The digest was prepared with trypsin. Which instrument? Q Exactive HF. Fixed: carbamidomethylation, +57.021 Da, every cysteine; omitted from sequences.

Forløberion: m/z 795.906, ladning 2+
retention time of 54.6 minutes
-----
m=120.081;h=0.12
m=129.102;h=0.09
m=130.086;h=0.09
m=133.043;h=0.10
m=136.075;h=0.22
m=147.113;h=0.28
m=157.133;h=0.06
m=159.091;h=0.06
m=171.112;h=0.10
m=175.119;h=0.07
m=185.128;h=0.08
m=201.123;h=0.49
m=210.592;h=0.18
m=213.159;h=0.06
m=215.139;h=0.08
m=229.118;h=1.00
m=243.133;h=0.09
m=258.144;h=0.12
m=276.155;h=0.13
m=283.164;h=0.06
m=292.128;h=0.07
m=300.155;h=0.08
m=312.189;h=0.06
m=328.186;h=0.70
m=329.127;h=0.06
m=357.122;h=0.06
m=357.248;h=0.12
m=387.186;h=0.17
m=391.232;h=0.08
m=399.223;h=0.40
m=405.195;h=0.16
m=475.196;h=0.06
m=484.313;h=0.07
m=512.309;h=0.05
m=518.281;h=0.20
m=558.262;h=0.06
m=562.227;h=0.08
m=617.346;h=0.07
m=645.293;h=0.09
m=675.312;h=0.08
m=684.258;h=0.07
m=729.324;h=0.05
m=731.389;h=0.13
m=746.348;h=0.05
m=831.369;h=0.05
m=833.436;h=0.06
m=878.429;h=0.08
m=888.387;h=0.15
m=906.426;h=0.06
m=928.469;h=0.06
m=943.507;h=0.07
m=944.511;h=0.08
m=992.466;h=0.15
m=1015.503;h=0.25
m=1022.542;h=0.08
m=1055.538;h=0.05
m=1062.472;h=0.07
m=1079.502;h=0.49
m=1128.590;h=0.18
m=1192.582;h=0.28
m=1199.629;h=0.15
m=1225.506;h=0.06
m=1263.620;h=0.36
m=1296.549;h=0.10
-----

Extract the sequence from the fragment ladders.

A neutral mass of 1589.797 Da follows from the precursor at m/z 795.906 with charge 2+.

Starting from water plus a proton (19.018), the y series reads from the C-terminus:
y1 147.113: +128.095 = K
y2 276.155: +129.042 = E
y3 405.195: +129.040 = E
y4 518.281: +113.086 = L/I
y5 617.346: +99.065 = V
y6 731.389: +114.043 = N
y7 878.429: +147.040 = M(+15.99)
y8 992.466: +114.037 = N
y9 1079.502: +87.036 = S
y10 1192.582: +113.080 = L/I
y11 1263.620: +71.038 = A
The whole peptide (MH+) lies 327.18 above the last y ion, matching an unassigned stretch

Stepping through the b ions from the N-terminus, beginning from a proton (1.007):
b2 229.118: +228.111 = possibly D + L/I, or E + V, or M + P (order not shown)
b3 328.186: +99.068 = V
b4 399.223: +71.037 = A
b5 512.309: +113.086 = L/I

These steps get as far as <gap 228.111>VALSNM[+15.9949]NVLEEK, leaving the gaps open. L is written for L/I.

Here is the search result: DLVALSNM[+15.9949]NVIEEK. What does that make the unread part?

- DL: calculated 228.111, observed 228.111
Whole peptide: calculated 1589.797 Da, measured 1589.797.

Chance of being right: 0.99
Fragment annotation: 229.118 b2; 328.186 b3; 201.123 a2; 1079.502 y9; 399.223 b4; 1263.620 y11; 1192.582 y10; 147.113 y1; 1015.503 y9-CH4SO; 518.281 y4; 1128.590 y10-CH4SO; 387.186 y3-H2O; 405.195 y3; 1199.629 y11-CH4SO; 992.466 y8; 276.155 y2; 731.389 y6; 258.144 y2-H2O; 171.112 VA internal; 129.102 y1-H2O; 130.086 y1-NH3; 243.133 IE internal; 215.139 IE-CO internal; 185.128 AL internal; 878.429 y7; 484.313 a5; 617.346 y5; 1062.472 y9-NH3; 157.133 AL-CO internal; 928.469 y8-CH4SO; 475.196 NM[+15.9949]NV internal; 213.159 LV internal; 512.309 b5